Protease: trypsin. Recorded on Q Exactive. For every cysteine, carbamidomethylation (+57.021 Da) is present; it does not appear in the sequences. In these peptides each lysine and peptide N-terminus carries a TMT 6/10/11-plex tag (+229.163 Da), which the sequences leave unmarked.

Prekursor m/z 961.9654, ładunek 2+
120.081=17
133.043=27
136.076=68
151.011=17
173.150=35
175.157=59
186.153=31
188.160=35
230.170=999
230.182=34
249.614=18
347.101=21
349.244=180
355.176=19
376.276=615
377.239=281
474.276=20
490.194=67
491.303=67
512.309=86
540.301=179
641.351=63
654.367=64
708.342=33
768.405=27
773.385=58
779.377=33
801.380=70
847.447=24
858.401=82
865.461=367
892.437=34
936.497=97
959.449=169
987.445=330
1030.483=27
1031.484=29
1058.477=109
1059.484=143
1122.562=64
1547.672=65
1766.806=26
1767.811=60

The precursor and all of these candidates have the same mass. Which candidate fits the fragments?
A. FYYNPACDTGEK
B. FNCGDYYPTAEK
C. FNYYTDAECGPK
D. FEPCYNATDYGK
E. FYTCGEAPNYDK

(E)
A count of matched b and y ions gives 4 for A, 4 for B, 3 for C, 3 for D and 15 for E.

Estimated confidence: confident, 99%
Peaks accounted for: 376.276 -> y1; 491.303 -> y2; 654.367 -> y3; 768.405 -> y4; 865.461 -> y5; 936.497 -> y6; 1122.562 -> y8; 377.239 -> b1; 540.301 -> b2; 641.351 -> b3; 801.380 -> b4; 858.401 -> b5; 987.445 -> b6; 1058.477 -> b7; 1547.672 -> b11; 474.276 -> y2-NH3; 847.447 -> y5-H2O; 349.244 -> a1; 512.309 -> a2; 773.385 -> a4; 959.449 -> a6; 1030.483 -> a7; 347.101 -> int(CGE); 490.194 -> int(PNYD); 120.081 -> imm F; 133.043 -> imm C(cam); 136.076 -> imm Y; 230.170 -> whole tag; 1031.484 -> a7 iso1; 1059.484 -> b7 iso1